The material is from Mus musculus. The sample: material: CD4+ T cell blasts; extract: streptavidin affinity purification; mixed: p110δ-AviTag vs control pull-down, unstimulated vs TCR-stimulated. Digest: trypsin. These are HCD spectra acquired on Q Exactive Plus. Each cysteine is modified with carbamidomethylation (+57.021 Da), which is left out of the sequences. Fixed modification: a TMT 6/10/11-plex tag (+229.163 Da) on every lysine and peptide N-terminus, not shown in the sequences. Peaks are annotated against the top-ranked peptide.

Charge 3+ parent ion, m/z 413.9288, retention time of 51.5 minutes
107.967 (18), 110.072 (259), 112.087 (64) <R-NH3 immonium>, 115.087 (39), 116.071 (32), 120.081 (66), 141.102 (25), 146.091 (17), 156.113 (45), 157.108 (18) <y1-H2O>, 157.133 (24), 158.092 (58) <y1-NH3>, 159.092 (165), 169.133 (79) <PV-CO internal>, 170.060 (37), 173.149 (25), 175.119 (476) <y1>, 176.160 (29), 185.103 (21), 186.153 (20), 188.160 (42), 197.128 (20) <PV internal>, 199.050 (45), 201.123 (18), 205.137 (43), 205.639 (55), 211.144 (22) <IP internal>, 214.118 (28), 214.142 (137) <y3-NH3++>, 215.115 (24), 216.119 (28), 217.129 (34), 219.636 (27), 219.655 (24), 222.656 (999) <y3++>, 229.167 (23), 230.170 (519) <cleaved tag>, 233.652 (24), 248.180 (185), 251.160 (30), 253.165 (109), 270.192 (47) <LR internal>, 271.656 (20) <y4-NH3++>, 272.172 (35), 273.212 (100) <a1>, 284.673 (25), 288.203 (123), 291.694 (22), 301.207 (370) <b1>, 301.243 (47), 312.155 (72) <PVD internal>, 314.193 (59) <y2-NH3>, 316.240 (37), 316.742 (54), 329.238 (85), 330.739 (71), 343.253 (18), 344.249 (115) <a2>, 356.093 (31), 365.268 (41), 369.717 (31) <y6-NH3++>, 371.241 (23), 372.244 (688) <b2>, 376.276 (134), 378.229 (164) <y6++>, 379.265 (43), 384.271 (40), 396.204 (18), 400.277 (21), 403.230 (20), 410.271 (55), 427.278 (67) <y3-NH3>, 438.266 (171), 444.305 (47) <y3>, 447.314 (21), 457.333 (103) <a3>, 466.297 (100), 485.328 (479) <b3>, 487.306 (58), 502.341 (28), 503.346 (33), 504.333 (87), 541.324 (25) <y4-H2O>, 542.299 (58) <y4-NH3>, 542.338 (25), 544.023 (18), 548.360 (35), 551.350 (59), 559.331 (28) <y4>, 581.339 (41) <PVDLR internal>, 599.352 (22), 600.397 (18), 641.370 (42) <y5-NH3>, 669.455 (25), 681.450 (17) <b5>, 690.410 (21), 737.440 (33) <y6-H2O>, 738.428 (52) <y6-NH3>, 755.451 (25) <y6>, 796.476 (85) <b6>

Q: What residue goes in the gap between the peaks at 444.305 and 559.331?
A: Subtraction gives 115.026, which matches the residue mass of aspartate (D) (115.027).

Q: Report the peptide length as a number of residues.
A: Peptide length = 9 residues.

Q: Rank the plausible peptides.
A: AAIPVDLRR (secure)